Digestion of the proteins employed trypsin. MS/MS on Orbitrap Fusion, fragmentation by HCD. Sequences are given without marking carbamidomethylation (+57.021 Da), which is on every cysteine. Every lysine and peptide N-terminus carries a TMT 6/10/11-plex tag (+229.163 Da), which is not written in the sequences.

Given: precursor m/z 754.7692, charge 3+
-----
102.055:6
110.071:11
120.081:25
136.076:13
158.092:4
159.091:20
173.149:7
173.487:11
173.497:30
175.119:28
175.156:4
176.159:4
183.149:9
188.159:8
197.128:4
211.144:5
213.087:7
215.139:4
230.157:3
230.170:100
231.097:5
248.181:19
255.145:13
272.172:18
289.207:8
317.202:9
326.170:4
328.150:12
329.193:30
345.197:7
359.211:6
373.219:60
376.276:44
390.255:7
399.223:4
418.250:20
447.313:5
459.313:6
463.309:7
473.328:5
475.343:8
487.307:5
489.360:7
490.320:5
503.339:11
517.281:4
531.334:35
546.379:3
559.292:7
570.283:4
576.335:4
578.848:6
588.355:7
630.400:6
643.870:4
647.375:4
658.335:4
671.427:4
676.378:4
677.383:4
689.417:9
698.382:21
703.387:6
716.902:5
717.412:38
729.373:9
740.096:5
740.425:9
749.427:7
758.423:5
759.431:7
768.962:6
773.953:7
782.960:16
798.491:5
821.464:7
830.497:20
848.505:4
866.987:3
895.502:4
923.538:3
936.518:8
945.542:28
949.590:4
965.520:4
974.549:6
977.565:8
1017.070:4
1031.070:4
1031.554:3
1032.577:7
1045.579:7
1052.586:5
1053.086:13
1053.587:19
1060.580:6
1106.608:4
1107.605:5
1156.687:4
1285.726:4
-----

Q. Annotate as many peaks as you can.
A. 175.12 -> y1 +R | 272.17 -> y2 +P | 373.22 -> y3 +T | 698.38 -> y6 +PLD | 1156.69 -> y8 +TK | 578.85 -> y8²⁺ | 1285.73 -> y9 +E | 716.90 -> y10²⁺ +F | 317.20 -> b1 +S | 418.25 -> b2 +T | 531.33 -> b3 +L | 717.41 -> b4 +W | 830.50 -> b5 +L | 977.57 -> b6 +F | 1106.61 -> b7 +E | 782.96 -> b9²⁺ +TK | 945.54 -> b12²⁺ +PLD | 158.09 -> y1-NH3 | 255.15 -> y2-NH3 | 773.95 -> b9-H2O²⁺ | 289.21 -> a1 | 390.26 -> a2 | 503.34 -> a3 | 689.42 -> a4 | 326.17 -> internal-PLD | 588.36 -> internal-ETK | 102.06 -> imm(E) | 120.08 -> imm(F) | 159.09 -> imm(W) | 230.17 -> whole tag | 1107.61 -> b7 iso1

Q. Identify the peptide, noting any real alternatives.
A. STLWLFETKPLDTPR
Assignment confidence: confident